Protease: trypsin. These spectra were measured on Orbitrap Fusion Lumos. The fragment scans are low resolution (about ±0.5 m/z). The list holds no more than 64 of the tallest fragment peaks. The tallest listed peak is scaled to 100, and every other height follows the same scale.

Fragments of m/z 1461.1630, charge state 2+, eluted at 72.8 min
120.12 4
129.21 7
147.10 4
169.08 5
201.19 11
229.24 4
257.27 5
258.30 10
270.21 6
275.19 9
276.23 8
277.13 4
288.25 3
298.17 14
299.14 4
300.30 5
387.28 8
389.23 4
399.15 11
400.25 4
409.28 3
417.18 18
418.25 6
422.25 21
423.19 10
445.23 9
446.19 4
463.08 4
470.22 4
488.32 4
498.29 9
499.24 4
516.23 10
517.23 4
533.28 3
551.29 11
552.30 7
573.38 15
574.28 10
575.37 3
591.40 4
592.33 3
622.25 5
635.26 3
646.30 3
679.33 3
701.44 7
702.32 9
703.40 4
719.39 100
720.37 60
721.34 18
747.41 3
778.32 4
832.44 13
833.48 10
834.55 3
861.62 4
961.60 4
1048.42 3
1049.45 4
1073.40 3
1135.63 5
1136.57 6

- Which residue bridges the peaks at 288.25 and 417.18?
  The peaks are 128.93 apart, matching glutamate (E) with residue mass 129.04.

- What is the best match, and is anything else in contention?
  {"ESAEVFDTKGEESDVYSSEIPAEFQK": 0.99}

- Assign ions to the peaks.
  147.10 y1, 275.19 y2, 422.25 y3, 551.29 y4, 622.25 y5, 719.39 y6, 832.44 y7, 961.60 y8, 1048.42 y9, 1135.63 y10, 288.25 b3, 417.18 b4, 516.23 b5, 778.32 b7, 257.27 y2-H2O, 533.28 y4-H2O, 701.44 y6-H2O, 702.32 y6-NH3, 270.21 b3-H2O, 399.15 b4-H2O, 498.29 b5-H2O, 389.23 a4, 488.32 a5, 635.26 a6, 120.12 immonium F, 400.25 b4-H2O 13C, 418.25 b4 13C, 517.23 b5 13C, 703.40 y6-NH3 13C, 720.37 y6 13C